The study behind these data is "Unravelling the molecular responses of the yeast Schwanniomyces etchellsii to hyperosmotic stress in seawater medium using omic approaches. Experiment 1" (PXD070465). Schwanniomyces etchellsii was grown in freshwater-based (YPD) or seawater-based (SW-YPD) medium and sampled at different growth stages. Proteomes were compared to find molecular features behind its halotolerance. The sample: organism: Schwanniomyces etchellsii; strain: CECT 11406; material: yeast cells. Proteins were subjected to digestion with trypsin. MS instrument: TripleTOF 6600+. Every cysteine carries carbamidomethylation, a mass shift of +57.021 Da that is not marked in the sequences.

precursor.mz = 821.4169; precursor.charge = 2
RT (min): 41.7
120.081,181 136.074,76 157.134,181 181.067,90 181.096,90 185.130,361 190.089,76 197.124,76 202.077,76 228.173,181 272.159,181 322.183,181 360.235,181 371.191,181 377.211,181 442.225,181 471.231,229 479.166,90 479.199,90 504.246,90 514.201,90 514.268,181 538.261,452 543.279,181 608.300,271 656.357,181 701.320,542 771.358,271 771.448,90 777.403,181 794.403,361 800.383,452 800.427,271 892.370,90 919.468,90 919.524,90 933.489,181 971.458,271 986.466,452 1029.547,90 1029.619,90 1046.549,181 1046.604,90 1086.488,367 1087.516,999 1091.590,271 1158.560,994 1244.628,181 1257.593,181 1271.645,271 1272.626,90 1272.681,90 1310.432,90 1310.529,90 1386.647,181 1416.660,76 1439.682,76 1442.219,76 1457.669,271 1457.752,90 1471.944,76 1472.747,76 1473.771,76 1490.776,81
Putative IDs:
1. AIADIATWVYSEFR, 99%
Molecular formula: C77H112N18O22
Error: -0.4 ppm
Intensity explained: 48%
Measured neutral mass: 1640.819 Da
Stretches of unproven order: A1-I2, S11-E12, F13-R14
Interpreted peaks:
322.183  y2+
538.261  y4+
701.320  y5+
800.383  y6+
986.466  y7+
1087.516  y8+
1158.560  y9+
1271.645  y10+
1386.647  y11+
1457.669  y12+
185.130  b2+
371.191  b4+
656.357  b7+
1439.682  y12-H2O+
157.134  a2+
228.173  a3+
120.081  immonium F
136.074  immonium Y